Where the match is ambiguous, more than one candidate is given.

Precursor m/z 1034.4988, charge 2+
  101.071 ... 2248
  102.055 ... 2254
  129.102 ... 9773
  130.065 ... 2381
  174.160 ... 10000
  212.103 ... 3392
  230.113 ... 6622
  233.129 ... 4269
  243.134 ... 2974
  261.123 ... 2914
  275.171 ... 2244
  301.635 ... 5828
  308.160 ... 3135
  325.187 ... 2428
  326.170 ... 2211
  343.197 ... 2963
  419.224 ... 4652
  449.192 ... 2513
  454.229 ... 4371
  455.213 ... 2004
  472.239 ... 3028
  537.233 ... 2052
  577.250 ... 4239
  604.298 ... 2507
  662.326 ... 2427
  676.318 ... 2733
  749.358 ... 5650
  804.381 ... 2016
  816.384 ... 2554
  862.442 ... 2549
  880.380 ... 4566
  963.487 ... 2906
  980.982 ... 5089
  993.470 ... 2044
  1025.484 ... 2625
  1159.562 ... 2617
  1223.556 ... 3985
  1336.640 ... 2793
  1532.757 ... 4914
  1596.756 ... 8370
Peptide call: QTLEPYLTEISQQM(+15.99)DQK
Posterior probability: 99%
Alternatives: -
Mods: oxidation on M14
Elemental formula: C88H142N22O33S
Theoretical neutral mass: 2066.9830 Da
Precursor mass error: +0.0 ppm
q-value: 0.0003
Measured neutral mass: 2066.983 Da
Fragment ions: a1 at 101.07; imm(E) at 102.06; y1-H2O at 129.10; b2-H2O at 212.10; b2 at 230.11; y2 at 275.17; b3-H2O at 325.19; b3-NH3 at 326.17; b3 at 343.20; b4-H2O at 454.23; b4-NH3 at 455.21; b4 at 472.24; y4 at 537.23; internal PYLTE at 604.30; y7-CH4SO at 816.38; y7 at 880.38; y8 at 993.47; precursor-H2O^2 at 1025.48; y10-CH4SO at 1159.56; y10 at 1223.56; y11 at 1336.64; y13-CH4SO at 1532.76; y13 at 1596.76

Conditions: The sample was sourced from Xenopus laevis. The study characterises the protein composition of calvaria (frontoparietal) bone from metamorphic Xenopus laevis tadpoles, to compare variation between sister proteins produced by gene duplication. Bone matrix proteins were extracted sequentially with guanidine (E1) and then EDTA (E2) and analysed by shotgun proteomics. Experimental condition: material: calvaria bone (frontoparietal); time: stage NF60 (metamorphic tadpole). The proteins had been digested by trypsin. Acquired on Q Exactive HF-X with HCD.